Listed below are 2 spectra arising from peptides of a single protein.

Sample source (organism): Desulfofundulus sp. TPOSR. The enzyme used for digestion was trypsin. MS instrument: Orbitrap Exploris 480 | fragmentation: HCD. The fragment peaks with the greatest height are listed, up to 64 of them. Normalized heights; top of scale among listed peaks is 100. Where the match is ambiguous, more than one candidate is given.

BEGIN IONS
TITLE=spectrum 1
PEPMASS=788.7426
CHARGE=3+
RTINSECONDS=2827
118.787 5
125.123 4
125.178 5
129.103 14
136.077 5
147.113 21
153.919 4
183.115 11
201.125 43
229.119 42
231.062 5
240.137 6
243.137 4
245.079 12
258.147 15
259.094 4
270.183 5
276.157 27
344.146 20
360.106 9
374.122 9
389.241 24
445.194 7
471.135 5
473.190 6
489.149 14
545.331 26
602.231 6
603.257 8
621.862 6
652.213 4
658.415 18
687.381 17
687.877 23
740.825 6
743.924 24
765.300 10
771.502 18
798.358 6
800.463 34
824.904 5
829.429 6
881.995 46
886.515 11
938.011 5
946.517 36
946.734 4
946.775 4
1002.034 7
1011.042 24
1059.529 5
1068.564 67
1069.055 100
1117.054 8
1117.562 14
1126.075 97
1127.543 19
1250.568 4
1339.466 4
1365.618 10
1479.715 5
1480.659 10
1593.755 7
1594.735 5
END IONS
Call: IDDEEYLIMREADILGVIEK (high, 99%)
Identified fragments:
y1-H2O	129.103
Imm-Y	136.077
y1	147.113
a2	201.125
b2	229.119
internal-DD	231.062
internal-IE	243.137
internal-DE	245.079
y2-H2O	258.147
internal-EE	259.094
internal-LGV	270.183
y2	276.157
b3	344.146
internal-DDE	360.106
internal-DEE	374.122
y3	389.241
a4	445.194
b4	473.190
internal-DDEE	489.149
y5	545.331
b5	602.231
y11^2	621.862
y6	658.415
y12^2	687.381
y12^2 M+1	687.877
y13^2	743.924
b6	765.300
y7	771.502
y14^2	800.463
y15^2	881.995
y8	886.515
y16-NH3^2	938.011
y16^2	946.517
y17-H2O^2	1002.034
y17^2	1011.042
y18^2	1068.564
y19-H2O^2	1117.054
y19-NH3^2	1117.562
y19^2	1126.075

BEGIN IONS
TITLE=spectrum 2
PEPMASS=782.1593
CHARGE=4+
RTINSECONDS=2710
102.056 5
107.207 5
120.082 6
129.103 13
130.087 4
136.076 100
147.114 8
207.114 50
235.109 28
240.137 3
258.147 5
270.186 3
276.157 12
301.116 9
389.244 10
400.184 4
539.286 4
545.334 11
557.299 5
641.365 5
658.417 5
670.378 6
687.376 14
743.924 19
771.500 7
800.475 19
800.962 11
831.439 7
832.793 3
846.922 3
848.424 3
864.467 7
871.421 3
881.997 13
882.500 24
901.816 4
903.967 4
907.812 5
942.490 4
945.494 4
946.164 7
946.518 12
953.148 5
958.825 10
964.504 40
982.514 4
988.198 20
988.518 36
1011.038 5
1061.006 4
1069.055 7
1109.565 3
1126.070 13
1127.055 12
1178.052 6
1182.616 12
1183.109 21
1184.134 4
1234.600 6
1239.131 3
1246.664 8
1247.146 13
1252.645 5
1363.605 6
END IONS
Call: YAGNEVKIDDEEYLIMREADILGVIEK (fairly high, 90%)
Identified fragments:
Imm-E	102.056
y1-H2O	129.103
y1-NH3	130.087
Imm-Y	136.076
y1	147.114
a2	207.114
b2	235.109
y2-H2O	258.147
y2	276.157
internal-GNE	301.116
y3	389.244
internal-GNEV	400.184
y5	545.334
y6	658.417
y12^2	687.376
y13^2	743.924
y7	771.500
y14^2	800.475
y21^3	831.439
y22^3	864.467
y15^2	881.997
y15^2 M+1	882.500
y24^3	945.494
y16^2	946.518
y25^3	964.504
y26^3	988.198
y17^2	1011.038
y19^2	1126.070
b20^2	1178.052
y20^2	1182.616
y20^2 M+1	1183.109
b21^2	1234.600
y21^2	1246.664
b12	1363.605

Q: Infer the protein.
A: Co-chaperonin GroES (groES, A0A1M6E6F8, Desulfofundulus thermosubterraneus).

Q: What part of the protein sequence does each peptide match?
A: YAGNEVKIDDEEYLIMREADILGVIEK (70-96), IDDEEYLIMREADILGVIEK (77-96).

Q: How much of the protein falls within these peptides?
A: 28% of the protein: 27 of 96 residues.